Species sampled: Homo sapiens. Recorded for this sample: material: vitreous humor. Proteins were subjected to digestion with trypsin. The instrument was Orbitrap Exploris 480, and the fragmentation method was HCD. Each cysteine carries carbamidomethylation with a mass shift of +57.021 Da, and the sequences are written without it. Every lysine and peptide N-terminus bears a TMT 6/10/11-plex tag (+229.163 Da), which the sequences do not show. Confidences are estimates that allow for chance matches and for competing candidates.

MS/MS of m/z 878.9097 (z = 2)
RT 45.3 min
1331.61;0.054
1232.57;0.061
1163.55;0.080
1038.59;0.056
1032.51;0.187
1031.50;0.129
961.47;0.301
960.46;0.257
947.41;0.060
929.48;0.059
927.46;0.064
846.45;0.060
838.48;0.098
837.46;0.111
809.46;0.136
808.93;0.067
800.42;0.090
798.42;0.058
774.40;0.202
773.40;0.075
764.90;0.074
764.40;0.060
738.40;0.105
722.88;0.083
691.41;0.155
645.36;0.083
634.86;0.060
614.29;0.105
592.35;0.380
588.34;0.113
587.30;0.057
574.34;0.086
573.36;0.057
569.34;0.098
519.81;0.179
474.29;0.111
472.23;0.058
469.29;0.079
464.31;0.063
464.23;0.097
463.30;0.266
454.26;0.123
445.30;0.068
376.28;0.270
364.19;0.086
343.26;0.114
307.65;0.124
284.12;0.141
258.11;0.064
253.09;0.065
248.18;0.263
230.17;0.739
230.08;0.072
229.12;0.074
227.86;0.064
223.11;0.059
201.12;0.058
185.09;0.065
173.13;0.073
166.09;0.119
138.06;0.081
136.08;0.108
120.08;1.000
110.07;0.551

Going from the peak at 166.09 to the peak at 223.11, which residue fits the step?
The separation is 57.02, consistent with glycine (G) at residue mass 57.02.

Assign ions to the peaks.
166.09 y1, 223.11 y2, 343.26 b1, 474.29 b2, 588.34 b3, 645.36 b4, 774.40 b5, 960.46 b7, 1031.50 b8, 230.08 int. DGG, 120.08 F immonium, 230.17 cleaved tag, 961.47 b7 isotope

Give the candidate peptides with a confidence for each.
IMNGEADAMSLDGGF
Estimated confidence: secure

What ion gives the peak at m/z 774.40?
m/z 774.40 represents b5, namely the first 5 residues (IMNGE), charge 1+.

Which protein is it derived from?
Serotransferrin (TF, P02787), residues 400 to 414.

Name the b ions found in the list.
b1, b2, b3, b4, b5, b7 and b8.